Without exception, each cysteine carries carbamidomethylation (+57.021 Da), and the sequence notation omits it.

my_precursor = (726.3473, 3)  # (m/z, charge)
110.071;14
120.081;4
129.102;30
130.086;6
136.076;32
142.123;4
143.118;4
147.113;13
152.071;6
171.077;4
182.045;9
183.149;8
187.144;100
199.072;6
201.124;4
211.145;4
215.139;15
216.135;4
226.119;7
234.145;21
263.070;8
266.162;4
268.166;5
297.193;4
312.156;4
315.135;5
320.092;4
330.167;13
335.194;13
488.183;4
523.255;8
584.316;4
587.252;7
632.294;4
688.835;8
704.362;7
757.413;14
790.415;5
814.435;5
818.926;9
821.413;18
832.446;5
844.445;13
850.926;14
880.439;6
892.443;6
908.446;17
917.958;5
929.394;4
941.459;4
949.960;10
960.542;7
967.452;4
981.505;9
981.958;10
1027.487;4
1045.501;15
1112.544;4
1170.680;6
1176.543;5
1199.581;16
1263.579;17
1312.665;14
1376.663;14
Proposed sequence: TIDM[Oxidation]GPAVISMHSPM[Oxidation]EITSK (99%)
Mods: oxidation on M4 and oxidation on M15
Formula: C91H153N23O32S3
Precursor mass error: -0.6 ppm
Measured neutral mass: 2176.020 Da
Explained peaks: immonium H = 110.071; y1-H2O = 129.102; y1-NH3 = 130.086; y1 = 147.113; a2 = 187.144; internal-IS = 201.124; b2 = 215.139; y2-H2O = 216.135; internal-GPA = 226.119; y2 = 234.145; internal-DM[Oxidation] = 263.070; internal-PAV = 268.166; b3-H2O = 312.156; internal-DM[Oxidation]G = 320.092; b3 = 330.167; y3 = 335.194; y9^2 = 523.255; y11^2 = 632.294; y12^2 = 688.835; y7-CH4SO = 757.413; y16-CH4SO^2 = 818.926; y7 = 821.413; y8-CH4SO = 844.445; y16^2 = 850.926; y8 = 908.446; y18-CH4SO^2 = 949.960; y9-CH4SO = 981.505; y18^2 = 981.958; y9-H2O = 1027.487; y9 = 1045.501; y10-CH4SO = 1112.544; y10 = 1176.543; y11-CH4SO = 1199.581; y11 = 1263.579; y12-CH4SO = 1312.665; y12 = 1376.663

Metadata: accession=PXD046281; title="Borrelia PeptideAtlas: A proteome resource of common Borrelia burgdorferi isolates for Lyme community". Sample: Borreliella burgdorferi. Conditions of this sample: run type: fraction series; strain: B31-5A4; extract: total proteome, high pH reversed-phase fractionation; fraction: fraction 7.